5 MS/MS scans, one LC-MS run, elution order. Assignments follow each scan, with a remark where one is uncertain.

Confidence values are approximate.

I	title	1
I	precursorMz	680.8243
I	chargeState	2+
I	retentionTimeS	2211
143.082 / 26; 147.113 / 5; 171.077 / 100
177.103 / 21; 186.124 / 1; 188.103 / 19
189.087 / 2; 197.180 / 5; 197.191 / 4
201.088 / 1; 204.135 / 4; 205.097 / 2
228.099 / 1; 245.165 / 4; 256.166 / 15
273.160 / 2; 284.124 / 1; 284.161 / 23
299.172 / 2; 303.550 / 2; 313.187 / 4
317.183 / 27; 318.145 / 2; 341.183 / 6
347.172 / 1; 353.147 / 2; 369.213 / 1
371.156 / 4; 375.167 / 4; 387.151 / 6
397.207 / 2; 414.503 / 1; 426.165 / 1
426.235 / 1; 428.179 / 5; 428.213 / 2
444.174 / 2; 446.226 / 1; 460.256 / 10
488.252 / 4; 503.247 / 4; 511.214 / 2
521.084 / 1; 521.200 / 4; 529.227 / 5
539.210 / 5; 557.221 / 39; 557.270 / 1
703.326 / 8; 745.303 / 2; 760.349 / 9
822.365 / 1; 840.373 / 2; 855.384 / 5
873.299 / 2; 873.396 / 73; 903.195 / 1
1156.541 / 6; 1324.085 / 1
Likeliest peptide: GFP[+15.9949]GLP[+15.9949]GP[+15.9949]SGEP[+15.9949]GK (prob. 75%)
Interpreted peaks: 147.113 y1; 177.103 a2; 186.124 y2-H2O; 204.135 y2; 205.097 b2; 284.124 int P[+15.9949]GP[+15.9949]; 284.161 int P[+15.9949]GL; 299.172 y3-H2O; 317.183 y3; 318.145 b3; 341.183 int GLP[+15.9949]G; 347.172 a4; 371.156 int P[+15.9949]GP[+15.9949]S; 375.167 b4; 387.151 int P[+15.9949]SGE; 397.207 int P[+15.9949]GLP[+15.9949]; 428.179 int P[+15.9949]GP[+15.9949]SG; 428.213 y4-H2O; 446.226 y4; 460.256 a5; 488.252 b5; 503.247 y5; 557.221 int P[+15.9949]GP[+15.9949]SGE; 703.326 y7; 760.349 y8; 855.384 y9-H2O; 873.396 y9; 1156.541 y12

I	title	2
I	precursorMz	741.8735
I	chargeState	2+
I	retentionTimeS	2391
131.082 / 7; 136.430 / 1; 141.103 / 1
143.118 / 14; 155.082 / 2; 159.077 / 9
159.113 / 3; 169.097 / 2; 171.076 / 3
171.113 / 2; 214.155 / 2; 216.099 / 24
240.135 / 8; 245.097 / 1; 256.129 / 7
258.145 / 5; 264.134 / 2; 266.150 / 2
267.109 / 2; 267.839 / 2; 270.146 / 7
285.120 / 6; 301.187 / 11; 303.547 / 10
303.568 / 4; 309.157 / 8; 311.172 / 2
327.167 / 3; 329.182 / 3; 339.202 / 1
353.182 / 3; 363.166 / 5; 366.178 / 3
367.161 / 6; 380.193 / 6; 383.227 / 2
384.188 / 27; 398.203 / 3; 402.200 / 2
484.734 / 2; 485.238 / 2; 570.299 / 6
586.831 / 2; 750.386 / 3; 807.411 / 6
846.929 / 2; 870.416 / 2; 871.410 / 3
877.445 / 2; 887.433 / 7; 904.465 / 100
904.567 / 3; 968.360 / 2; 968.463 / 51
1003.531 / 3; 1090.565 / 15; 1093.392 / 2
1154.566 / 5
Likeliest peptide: SAGISVPGPM[+15.9949]GPSGPR (prob. 25%); alternatively SAGISVPGP[+15.9949]MGPSGPR (prob. 5%)
Interpreted peaks under the best match: 131.082 a2; 159.077 b2; 216.099 b3; 240.135 int GIS-H2O; 258.145 int GIS; 301.187 a4; 311.172 b4-H2O; 329.182 b4; 398.203 b5-H2O; 484.734 y10++; 485.238 y10++ 13C; 570.299 y6; 750.386 y8-CH4SO; 807.411 y9-CH4SO; 871.410 y9; 904.465 y10-CH4SO; 968.463 y10; 1003.531 y11-CH4SO; 1090.565 y12-CH4SO

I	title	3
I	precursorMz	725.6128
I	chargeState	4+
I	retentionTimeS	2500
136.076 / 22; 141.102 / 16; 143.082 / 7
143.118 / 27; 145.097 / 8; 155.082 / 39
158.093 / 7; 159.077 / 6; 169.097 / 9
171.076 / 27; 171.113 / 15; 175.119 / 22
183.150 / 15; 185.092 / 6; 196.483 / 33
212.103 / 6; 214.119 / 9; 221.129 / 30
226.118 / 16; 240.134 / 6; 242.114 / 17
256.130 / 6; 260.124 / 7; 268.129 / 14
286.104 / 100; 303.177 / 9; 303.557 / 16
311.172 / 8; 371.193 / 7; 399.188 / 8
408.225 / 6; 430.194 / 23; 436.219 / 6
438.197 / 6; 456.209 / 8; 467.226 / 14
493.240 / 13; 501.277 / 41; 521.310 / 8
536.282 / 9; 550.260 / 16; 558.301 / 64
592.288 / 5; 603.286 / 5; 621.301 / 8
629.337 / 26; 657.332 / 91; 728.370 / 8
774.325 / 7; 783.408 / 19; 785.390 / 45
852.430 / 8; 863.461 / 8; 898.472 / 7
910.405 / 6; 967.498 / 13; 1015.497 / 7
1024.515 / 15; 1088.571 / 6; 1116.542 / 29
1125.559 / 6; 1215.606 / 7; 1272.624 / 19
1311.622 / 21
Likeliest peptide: GLTGPIGPP[+15.9949]GP[+15.9949]AGAP[+15.9949]GDKGETGPSGPAGPTGAR (prob. 30%); alternatively GLTGPIGP[+15.9949]P[+15.9949]GPAGAP[+15.9949]GDKGETGPSGPAGPTGAR (prob. 5%)
Interpreted peaks under the best match: 143.118 a2; 158.093 y1-NH3; 171.113 b2; 175.119 y1; 226.118 int GPA; 242.114 int GP[+15.9949]A; 256.130 int TGP; 268.129 int GPP[+15.9949]; 286.104 int P[+15.9949]GD; 303.177 y3; 311.172 b4-H2O; 408.225 b5-H2O; 430.194 int DKGE; 467.226 int PSGPAG; 501.277 y5; 521.310 b6-H2O; 558.301 y6; 629.337 y7; 783.408 y9; 852.430 y10-H2O; 863.461 b10; 967.498 y11; 1015.497 b23++; 1024.515 y12; 1125.559 y13; 1311.622 y15

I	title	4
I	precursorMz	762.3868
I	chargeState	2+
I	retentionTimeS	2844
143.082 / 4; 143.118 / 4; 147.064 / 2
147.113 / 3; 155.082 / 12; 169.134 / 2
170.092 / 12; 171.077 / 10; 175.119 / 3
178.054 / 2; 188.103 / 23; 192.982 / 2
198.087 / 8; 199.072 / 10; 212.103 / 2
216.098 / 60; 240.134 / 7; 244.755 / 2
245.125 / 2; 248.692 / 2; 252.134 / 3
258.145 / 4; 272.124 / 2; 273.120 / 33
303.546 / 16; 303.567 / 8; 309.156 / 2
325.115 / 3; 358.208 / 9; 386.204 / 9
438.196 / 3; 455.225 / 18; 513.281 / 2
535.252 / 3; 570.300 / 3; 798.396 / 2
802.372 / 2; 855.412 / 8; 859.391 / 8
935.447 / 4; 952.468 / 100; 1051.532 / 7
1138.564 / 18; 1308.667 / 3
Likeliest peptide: [+57.0215]-SAGISVPGPMGPSGPR (prob. 70%)
Interpreted peaks: 155.082 int PG; 175.119 y1; 188.103 a2; 198.087 b2-H2O; 216.098 b2; 240.134 int GIS-H2O; 245.125 a3; 252.134 int PGP; 258.145 int GIS; 273.120 b3; 358.208 a4; 386.204 b4; 455.225 b5-H2O; 513.281 y5; 570.300 y6; 798.396 y8; 855.412 y9; 935.447 y10-NH3; 952.468 y10; 1051.532 y11; 1138.564 y12; 1308.667 y14

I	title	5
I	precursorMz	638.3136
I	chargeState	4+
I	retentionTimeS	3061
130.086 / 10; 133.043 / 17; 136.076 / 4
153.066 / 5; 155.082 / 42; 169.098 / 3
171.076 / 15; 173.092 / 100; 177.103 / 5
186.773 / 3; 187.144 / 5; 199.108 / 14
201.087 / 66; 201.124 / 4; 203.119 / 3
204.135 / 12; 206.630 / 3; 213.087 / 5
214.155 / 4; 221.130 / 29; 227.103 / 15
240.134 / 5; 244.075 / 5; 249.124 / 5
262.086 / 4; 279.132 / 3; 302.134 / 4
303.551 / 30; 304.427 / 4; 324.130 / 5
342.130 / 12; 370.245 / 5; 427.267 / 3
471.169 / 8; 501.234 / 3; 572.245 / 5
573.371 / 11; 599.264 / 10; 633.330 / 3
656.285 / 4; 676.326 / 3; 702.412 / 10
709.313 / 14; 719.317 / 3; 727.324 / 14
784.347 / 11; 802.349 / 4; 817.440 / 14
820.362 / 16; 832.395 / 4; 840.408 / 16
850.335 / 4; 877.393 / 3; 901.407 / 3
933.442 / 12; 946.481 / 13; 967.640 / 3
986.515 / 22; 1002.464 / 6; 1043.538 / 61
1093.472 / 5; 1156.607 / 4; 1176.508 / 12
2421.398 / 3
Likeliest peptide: AETFTFHADIC[+57.0215]TLPEDEK[+57.0215]QIK (prob. 20%); alternatively AETFTFHADIC[+57.0215]TLPEDEKQIK[+57.0215] (prob. 15%)
Interpreted peaks under the best match: 130.086 y1-NH3; 133.043 C(cam) immonium; 173.092 a2; 201.087 b2; 302.134 b3; 324.130 int HAD; 342.130 int PED; 370.245 y3-H2O; 427.267 int K[+57.0215]QI; 471.169 int PEDE; 573.371 y4; 656.285 int PEDEK[+57.0215]; 702.412 y5; 784.347 int PEDEK[+57.0215]Q; 817.440 y6; 946.481 y7; 1043.538 y8

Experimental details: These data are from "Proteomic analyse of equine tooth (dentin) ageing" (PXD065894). The sample was taken from Equus caballus. Conditions of this sample: material: dentin. Proteins were digested with trypsin. MS instrument: Q Exactive HF.